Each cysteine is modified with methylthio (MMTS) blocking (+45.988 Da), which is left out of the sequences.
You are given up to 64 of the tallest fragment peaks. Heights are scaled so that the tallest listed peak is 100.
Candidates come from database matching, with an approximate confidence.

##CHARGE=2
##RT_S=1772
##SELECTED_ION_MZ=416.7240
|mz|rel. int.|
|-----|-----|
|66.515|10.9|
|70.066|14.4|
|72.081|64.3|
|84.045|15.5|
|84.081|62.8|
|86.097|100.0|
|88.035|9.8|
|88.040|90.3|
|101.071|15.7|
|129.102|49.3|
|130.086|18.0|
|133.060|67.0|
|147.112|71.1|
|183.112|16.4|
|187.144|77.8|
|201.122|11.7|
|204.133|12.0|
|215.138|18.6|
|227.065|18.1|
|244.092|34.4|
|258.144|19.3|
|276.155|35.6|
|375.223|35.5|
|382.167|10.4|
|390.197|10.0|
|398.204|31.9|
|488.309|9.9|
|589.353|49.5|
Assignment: DQTIVEK
Probability correct: 99%
Formula: C35H61N9O14; Monoisotopic mass: 831.4338 Da; Explained intensity: 80%; Backbone bonds with an ion: 5 of 6; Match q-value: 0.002; Protein: S-(hydroxymethyl)glutathione dehydrogenase (SFA1, P32771); Residues: 255-261; Organism: Saccharomyces cerevisiae
Peaks accounted for:
72.081 → imm V
84.045 → imm E-H2O
84.081 → imm K-NH3
86.097 → imm L/I
88.040 → a1
101.071 → imm Q
129.102 → y1-H2O
130.086 → y1-NH3
147.112 → y1
187.144 → internal TI-CO
215.138 → internal TI
227.065 → b2-NH3
244.092 → b2
258.144 → y2-H2O
276.155 → y2
375.223 → y3
488.309 → y4
589.353 → y5

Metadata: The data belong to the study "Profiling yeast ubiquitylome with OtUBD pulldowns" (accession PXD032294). organism=Saccharomyces cerevisiae. Sample details: material: whole cell lysate, affinity pulldown eluate; medium: YPD; time: mid-exponential phase. The enzyme used for digestion was trypsin. Instrument = Q Exactive.